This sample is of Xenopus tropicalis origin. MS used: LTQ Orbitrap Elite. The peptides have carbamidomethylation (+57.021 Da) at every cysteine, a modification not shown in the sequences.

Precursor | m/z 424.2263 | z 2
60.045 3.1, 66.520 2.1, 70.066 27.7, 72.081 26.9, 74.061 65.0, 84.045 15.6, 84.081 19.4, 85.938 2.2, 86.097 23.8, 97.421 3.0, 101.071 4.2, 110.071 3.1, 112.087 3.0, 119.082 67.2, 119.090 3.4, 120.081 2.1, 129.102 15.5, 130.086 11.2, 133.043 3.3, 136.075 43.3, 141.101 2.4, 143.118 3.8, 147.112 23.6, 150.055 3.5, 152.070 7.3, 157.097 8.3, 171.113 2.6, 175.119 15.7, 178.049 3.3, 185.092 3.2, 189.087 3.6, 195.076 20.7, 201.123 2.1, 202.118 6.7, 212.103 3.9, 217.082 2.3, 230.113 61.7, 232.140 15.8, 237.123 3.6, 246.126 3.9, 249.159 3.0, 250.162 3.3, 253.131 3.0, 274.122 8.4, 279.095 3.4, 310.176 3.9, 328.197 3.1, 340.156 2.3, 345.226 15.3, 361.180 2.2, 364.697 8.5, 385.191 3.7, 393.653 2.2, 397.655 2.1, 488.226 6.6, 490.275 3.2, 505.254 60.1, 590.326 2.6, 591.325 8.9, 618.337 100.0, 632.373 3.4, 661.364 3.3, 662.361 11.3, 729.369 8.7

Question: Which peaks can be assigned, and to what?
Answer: 175.119 -> y1 +R, 232.140 -> y2 +G, 345.226 -> y3 +I, 505.254 -> y4 +C, 253.131 -> y4 2+, 618.337 -> y5 +I, 230.113 -> b2 +TQ, 328.197 -> y3-NH3, 488.226 -> y4-NH3, 729.369 -> y6-NH3, 212.103 -> b2-H2O, 74.061 -> a1, 202.118 -> a2, 143.118 -> int(IG-CO), 171.113 -> int(IG), 246.126 -> int(IC-CO), 274.122 -> int(IC), 84.045 -> Imm-Q-NH3, 86.097 -> Imm-L/I, 101.071 -> Imm-Q, 112.087 -> Imm-R-NH3, 133.043 -> Imm-C(cam)

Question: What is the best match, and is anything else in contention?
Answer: TQICIGR (confidence 99%)

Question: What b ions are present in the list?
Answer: b2.